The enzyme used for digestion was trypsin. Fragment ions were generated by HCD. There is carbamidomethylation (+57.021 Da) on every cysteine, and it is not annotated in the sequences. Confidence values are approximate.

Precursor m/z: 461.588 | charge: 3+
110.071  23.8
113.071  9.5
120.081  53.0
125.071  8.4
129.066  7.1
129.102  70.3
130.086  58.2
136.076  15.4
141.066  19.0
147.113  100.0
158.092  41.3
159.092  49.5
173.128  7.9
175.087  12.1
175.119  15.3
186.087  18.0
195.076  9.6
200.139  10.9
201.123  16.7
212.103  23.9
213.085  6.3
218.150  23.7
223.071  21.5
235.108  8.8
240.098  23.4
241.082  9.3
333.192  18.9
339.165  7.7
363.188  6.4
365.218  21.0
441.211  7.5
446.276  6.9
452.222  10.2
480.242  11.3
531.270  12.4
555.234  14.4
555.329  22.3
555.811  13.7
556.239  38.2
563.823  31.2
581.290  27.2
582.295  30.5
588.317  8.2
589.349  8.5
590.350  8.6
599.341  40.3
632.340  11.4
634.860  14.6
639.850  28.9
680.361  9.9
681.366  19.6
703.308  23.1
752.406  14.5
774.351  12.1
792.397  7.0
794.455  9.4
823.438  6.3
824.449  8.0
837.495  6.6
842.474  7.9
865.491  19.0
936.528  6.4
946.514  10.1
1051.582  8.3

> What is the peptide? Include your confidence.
{"NAAQRPLGELWK": "99%"}

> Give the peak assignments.
y1+ (147.113), y2+ (333.192), y3+ (446.276), y5+ (632.340), y7+ (842.474), y9++ (563.823), y10++ (599.341), y11++ (634.860), b2+ (186.087), y1-H2O+ (129.102), y1-NH3+ (130.086), b3-NH3+ (240.098), a2+ (158.092), imm(W) (159.092)

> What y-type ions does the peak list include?
y1, y2, y3, y5, y7, y9, y10 and y11.

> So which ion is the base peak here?
mz=147.113; ion=y1+; description=the last residue (K), charge 1+

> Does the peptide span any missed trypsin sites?
No missed sites.